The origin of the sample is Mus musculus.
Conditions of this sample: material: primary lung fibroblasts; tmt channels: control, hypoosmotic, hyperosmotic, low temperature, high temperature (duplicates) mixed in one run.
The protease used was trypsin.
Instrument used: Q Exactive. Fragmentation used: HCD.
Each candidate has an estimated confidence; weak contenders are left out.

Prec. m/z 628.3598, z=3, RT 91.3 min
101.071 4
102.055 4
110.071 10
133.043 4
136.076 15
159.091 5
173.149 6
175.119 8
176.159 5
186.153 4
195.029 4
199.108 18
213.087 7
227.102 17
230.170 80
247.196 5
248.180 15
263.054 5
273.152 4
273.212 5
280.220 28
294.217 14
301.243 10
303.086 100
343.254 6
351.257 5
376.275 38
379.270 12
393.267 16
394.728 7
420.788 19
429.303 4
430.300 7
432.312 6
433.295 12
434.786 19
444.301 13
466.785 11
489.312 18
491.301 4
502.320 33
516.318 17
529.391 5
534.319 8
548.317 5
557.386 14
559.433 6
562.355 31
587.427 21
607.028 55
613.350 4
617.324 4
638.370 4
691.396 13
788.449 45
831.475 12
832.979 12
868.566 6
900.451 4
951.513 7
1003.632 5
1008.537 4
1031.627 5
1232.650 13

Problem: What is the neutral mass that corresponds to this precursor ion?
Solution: Evaluating 3 × (m/z − 1.00728) gives 1882.058 Da.

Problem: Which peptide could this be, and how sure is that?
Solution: (tmt)-K(tmt)PTM(ox)YPEWK(tmt) (prob. 99%)

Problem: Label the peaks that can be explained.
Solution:
imm E: 102.055
imm Y: 136.076
imm W: 159.091
intact tag: 230.170
b1^2+: 294.217
y1: 376.275
b3^2+: 393.267
y4^2+: 394.728
b4^2+: 466.785
b5^2+: 548.317
a1: 559.433
y2: 562.355
b1: 587.427
p-CH4SO^3+: 607.028
y3: 691.396
y4: 788.449
b4-CH4SO: 868.566
y5: 951.513
b5-CH4SO: 1031.627
y8-CH4SO: 1232.650

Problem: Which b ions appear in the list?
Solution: b1, b3, b4 and b5.